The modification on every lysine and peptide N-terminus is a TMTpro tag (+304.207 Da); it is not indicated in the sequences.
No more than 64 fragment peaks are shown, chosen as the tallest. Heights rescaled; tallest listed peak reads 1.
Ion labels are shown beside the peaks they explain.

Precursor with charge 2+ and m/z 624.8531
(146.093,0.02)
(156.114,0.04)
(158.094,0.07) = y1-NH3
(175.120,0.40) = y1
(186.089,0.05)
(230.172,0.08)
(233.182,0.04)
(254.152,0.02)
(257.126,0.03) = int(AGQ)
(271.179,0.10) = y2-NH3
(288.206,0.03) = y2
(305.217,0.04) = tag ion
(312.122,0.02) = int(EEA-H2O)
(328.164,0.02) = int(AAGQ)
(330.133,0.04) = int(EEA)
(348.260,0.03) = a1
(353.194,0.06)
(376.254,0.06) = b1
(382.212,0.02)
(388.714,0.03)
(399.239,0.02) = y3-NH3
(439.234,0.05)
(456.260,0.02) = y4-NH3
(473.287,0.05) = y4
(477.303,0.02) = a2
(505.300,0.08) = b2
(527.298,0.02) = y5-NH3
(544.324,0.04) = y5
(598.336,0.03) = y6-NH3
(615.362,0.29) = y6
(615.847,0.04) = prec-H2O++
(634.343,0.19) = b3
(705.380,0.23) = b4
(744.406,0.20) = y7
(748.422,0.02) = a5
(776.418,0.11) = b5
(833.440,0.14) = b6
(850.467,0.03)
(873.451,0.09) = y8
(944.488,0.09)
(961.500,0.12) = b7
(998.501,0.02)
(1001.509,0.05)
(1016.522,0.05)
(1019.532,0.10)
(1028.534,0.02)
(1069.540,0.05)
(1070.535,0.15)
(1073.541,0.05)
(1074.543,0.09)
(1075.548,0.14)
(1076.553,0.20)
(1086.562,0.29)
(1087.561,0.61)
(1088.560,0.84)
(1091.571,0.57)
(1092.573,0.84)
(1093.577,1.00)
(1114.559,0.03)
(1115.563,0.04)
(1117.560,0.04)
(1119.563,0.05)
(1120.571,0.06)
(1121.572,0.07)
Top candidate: AEEAAGQLR
Posterior probability: 0.99
Alternative assignments: -
Formula: C46[13C]7H90N14[15N]2O18
Error: +9.8 ppm
Matched intensity: 30%
Source protein: Retinol dehydrogenase 14 (Rdh14, Q9ERI6)
Protein positions: 81-89
Protein's organism: Mus musculus

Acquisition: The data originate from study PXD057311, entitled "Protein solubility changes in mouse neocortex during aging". The origin of the sample is Mus musculus. Sample details: run type: fraction series; material: neocortex; fraction: basic pH fraction 30. Peptides were produced with trypsin as the protease. Fragmentation was carried out by HCD, with Orbitrap Exploris 480 as the instrument.